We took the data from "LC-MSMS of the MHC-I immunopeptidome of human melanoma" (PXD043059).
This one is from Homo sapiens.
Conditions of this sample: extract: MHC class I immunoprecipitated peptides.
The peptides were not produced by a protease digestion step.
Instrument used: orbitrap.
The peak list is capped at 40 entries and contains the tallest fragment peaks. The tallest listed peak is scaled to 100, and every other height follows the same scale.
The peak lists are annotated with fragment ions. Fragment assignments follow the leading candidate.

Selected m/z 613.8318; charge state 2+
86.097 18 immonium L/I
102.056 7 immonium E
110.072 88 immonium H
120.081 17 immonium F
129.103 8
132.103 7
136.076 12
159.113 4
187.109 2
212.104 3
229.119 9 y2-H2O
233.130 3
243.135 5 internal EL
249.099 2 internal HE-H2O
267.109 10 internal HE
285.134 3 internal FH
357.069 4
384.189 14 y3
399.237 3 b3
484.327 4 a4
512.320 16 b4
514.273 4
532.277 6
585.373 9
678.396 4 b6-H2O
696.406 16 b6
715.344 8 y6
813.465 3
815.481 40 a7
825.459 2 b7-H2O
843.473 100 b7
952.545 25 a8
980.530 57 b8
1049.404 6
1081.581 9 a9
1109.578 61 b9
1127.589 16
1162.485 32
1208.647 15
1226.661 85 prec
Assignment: RELLPSFHEV
Conf.: 0.99
Mods: none; Calculated mass: 1225.6455 Da; Precursor error: +2.9 ppm; Protein match: Suppressor of tumorigenicity 7 protein (ST7, Q9NRC1); Protein positions: 495-504; Organism: Homo sapiens; Measured neutral mass: 1225.649 Da; Order taken from the database: R1-L3, P5-S6